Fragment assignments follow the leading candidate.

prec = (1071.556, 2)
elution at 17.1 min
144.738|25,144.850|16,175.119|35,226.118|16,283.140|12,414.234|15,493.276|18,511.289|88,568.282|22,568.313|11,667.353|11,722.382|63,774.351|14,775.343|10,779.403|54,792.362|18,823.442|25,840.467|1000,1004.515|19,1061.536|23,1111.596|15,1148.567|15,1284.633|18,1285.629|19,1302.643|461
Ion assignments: y(1) = 175.119
Possible peptides:
  PSPGLQGAGGAAC(+57.02)LGKVSSSGKR - uncertain

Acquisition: The sample under study is from Homo sapiens. Experimental condition: material: Dupuytren's cord explant tissue; clinical group: Dupuytren's disease. Enzymatic digestion was performed using trypsin. The experiment used Q Exactive as its mass spectrometer.